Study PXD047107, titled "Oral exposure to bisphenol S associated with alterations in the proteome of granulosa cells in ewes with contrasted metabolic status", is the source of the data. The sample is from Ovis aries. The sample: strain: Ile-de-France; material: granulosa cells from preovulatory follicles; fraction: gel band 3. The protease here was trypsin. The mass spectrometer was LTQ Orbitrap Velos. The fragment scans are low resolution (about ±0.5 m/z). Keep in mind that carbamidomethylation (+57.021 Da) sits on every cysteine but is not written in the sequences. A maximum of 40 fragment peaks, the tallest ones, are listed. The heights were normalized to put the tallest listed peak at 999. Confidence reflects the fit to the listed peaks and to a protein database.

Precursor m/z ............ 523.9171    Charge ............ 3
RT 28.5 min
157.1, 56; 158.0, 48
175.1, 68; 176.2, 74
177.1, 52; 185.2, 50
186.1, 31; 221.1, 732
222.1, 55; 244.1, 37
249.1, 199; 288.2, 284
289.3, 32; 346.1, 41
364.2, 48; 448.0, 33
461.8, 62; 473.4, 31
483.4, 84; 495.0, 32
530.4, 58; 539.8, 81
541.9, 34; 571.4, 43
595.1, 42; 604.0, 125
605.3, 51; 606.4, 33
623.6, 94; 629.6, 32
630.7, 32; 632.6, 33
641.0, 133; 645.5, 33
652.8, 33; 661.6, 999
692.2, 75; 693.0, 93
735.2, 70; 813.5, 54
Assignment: TFDQLTSEESKER
Reliability: near certain, 99%
Not ruled out: none in contention
Monoisotopic mass: 1568.7318 Da
Matched intensity: 61%
Order taken from the database: T1-F2, T6-E8, E9-E12
Marked peaks:
157.1, 56 <y1-H2O>; 158.0, 48 <n/a>
175.1, 68 <y1>; 176.2, 74 <n/a>
177.1, 52 <n/a>; 185.2, 50 <n/a>
186.1, 31 <n/a>; 221.1, 732 <a2>
222.1, 55 <n/a>; 244.1, 37 <n/a>
249.1, 199 <b2>; 288.2, 284 <n/a>
289.3, 32 <n/a>; 346.1, 41 <b3-H2O>
364.2, 48 <b3>; 448.0, 33 <n/a>
461.8, 62 <b8^2>; 473.4, 31 <n/a>
483.4, 84 <y8^2>; 495.0, 32 <n/a>
530.4, 58 <n/a>; 539.8, 81 <y9^2>
541.9, 34 <n/a>; 571.4, 43 <n/a>
595.1, 42 <n/a>; 604.0, 125 <y10^2>
605.3, 51 <b5>; 606.4, 33 <n/a>
623.6, 94 <n/a>; 629.6, 32 <n/a>
630.7, 32 <n/a>; 632.6, 33 <n/a>
641.0, 133 <n/a>; 645.5, 33 <n/a>
652.8, 33 <n/a>; 661.6, 999 <y11^2>
692.2, 75 <n/a>; 693.0, 93 <n/a>
735.2, 70 <n/a>; 813.5, 54 <n/a>